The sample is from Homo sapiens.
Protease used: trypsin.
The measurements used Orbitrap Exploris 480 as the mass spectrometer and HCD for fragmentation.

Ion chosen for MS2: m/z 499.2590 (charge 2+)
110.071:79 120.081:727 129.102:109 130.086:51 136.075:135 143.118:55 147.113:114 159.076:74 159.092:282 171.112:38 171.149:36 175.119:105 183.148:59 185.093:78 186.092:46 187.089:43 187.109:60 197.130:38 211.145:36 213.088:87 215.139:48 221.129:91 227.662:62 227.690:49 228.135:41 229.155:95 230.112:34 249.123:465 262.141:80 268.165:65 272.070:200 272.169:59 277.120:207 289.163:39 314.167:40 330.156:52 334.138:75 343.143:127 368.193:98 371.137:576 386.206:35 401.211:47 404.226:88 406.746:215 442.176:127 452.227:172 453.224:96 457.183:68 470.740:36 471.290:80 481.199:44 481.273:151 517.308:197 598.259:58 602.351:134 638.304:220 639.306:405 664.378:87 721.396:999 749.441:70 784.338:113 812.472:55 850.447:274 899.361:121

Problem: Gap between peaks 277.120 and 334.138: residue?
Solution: The peaks are 57.018 apart, matching glycine (G) with residue mass 57.021.

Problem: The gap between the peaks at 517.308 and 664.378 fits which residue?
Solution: Peak-to-peak difference 147.070; matches phenylalanine (F), residue mass 147.068.

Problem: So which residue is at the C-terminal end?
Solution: R, that is, arginine.

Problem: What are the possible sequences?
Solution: FEGFIQTR
Match confidence: 99%

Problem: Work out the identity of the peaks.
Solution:
  175.119 y1
  404.226 y3
  517.308 y4
  664.378 y5
  721.396 y6
  850.447 y7
  277.120 b2
  334.138 b3
  481.199 b4
  249.123 a2
  120.081 immonium F

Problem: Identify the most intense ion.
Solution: The peak at m/z 721.396 comes from y6, that is, the last 6 residues (GFIQTR), charge 1+.

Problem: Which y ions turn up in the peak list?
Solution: y1, y3, y4, y5, y6 and y7.

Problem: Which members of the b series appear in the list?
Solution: b2, b3 and b4.

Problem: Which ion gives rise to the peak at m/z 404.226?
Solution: m/z 404.226 is due to y3, that is, the last 3 residues (QTR), charge 1+.